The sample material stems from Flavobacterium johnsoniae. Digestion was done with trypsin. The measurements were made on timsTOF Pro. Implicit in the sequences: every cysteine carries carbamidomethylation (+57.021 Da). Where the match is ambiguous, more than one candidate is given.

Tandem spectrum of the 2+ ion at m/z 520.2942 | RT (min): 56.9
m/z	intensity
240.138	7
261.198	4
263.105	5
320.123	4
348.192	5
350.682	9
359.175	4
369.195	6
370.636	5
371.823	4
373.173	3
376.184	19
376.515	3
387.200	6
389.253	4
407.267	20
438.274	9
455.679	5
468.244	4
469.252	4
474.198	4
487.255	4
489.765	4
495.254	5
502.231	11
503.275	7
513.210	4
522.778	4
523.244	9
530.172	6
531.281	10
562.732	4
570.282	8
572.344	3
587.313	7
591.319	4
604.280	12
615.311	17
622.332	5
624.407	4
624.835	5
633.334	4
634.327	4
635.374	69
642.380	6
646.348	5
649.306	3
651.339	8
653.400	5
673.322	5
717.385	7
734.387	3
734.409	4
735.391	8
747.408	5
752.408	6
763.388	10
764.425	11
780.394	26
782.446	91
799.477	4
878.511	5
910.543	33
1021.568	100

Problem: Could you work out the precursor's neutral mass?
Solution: Evaluating 2 × (m/z − 1.00728) gives 1038.574 Da.

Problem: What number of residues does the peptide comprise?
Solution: Residue count: 8.

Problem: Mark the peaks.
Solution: 407.27 y(3) +FIK | 635.37 y(5) +DI | 782.45 y(6) +F | 910.54 y(7) +K | 780.39 b(6) | 389.25 y(3)-H2O | 240.14 b(2)-H2O | 387.20 b(3)-H2O | 502.23 b(4)-H2O | 615.31 b(5)-H2O | 263.11 internal-FD

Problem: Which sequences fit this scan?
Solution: EKFDIFIK
Certainty: firm